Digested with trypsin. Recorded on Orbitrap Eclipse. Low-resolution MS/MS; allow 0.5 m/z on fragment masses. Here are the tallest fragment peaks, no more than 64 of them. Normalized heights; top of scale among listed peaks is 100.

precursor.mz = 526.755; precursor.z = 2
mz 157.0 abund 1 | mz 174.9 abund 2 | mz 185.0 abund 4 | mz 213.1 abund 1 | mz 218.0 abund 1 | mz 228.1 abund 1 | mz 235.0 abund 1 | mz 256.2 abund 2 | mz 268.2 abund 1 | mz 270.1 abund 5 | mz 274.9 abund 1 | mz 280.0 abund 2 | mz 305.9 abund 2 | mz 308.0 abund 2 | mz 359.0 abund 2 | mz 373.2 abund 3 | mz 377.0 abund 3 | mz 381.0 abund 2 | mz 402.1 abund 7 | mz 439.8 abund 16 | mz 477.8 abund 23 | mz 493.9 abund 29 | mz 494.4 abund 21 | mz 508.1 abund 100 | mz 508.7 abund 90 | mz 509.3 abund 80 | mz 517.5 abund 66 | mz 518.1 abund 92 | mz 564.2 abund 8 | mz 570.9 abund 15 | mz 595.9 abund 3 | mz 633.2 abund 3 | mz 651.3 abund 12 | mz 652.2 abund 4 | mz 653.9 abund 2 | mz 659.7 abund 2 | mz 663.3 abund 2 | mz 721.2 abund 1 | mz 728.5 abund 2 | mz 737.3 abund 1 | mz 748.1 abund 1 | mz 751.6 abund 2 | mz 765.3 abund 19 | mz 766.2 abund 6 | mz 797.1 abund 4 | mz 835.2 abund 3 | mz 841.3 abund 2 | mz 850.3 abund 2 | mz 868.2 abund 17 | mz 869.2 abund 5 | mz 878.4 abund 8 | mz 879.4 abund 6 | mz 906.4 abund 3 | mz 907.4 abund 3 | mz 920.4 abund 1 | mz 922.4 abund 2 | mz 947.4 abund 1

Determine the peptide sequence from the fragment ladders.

The precursor has m/z 526.755 and charge 2+, which gives a neutral mass of 1051.495 Da.

Beginning at water plus a proton (19.018), read the y ions from the C-terminus:
y? 564.2: +545.2 = a gap, not read here
y? 651.3: +87.1 = S
y? 765.3: +114.0 = N
y? 878.4: +113.1 = L/I
Difference between MH+ and the last y ion: 174.1 = a gap consistent with A + C, or S + S

b ions read from the N-terminal end; the starting point is a proton (1.007):
b? 402.1: +401.1 = a gap, not read here
b? 721.2: +319.1 = a gap consistent with R + Y
b? 835.2: +114.0 = N
b? 906.4: +71.2 = A
How far from the last b ion to MH+ minus water? 128.1 = K/Q

Joining the ladders at b 721.2 and y 564.2: 231.9 = a gap consistent with C + E, or M + T

Together the steps give (174.1 Da)LNS(231.9 Da)NA(K/Q), with each open stretch written as its mass. Leu and Ile weigh the same, so both are written L.

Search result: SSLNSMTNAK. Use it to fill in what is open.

- SS: calculated 174.064, observed 174.1
- MT: calculated 232.088, observed 231.9
Peptide mass: 1051.497 Da (calculated).

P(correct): 99%
Labelled peaks: b3-H2O at 270.1, b4 at 402.1, y8(2+) at 439.8, precursor-H2O(2+) at 518.1, y5 at 564.2, y6-H2O at 633.2, y6 at 651.3, y6 13C at 652.2, b7 at 721.2, y7 at 765.3, y7 13C at 766.2, b8 at 835.2, y8 at 878.4, b9 at 906.4